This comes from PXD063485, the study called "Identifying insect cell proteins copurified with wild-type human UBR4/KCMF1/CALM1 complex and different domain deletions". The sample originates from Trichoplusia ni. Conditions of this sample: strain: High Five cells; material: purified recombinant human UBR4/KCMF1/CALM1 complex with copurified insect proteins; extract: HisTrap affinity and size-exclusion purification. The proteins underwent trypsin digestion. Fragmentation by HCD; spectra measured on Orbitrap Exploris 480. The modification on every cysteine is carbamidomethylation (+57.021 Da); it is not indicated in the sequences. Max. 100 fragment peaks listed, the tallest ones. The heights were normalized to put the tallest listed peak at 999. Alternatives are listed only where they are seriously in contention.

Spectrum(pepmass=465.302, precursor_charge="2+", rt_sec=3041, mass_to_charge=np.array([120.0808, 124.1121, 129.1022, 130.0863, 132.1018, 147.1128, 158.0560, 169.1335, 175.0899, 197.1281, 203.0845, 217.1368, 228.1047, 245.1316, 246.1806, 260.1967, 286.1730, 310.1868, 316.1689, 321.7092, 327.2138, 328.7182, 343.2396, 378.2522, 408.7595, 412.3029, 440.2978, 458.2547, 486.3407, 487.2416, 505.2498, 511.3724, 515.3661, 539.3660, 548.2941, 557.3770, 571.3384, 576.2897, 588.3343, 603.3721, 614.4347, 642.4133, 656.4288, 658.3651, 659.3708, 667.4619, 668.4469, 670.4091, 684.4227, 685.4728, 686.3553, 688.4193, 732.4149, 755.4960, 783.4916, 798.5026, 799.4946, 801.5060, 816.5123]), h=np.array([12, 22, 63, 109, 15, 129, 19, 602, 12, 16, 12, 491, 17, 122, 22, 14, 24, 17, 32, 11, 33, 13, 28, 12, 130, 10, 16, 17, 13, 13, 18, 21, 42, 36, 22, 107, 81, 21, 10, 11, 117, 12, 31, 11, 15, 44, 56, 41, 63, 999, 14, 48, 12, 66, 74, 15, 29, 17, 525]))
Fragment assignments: y1-H2O (129.1022) | y1-NH3 (130.0863) | y1 (147.1128) | internal MA-CO (175.0899) | internal MA (203.0845) | a2 (217.1368) | b2 (245.1316) | y2 (246.1806) | b5++ (286.1730) | b3 (316.1689) | internal AVR (327.2138) | y6++ (343.2396) | y7++ (408.7595) | internal AVRI (440.2978) | internal MAVR (458.2547) | y4 (515.3661) | b5 (571.3384) | y5 (614.4347) | a6 (656.4288) | y6-NH3 (668.4469) | b6 (684.4227) | y6 (685.4728) | a7 (755.4960) | b7 (783.4916) | y7 (816.5123)
Possible peptides:
* LMAVRIVK (0.99)
Modified residues: none | Formula: C42H80N12O9S | Monoisotopic mass: 928.5892 Da | Cleavages seen: 7 of 7 | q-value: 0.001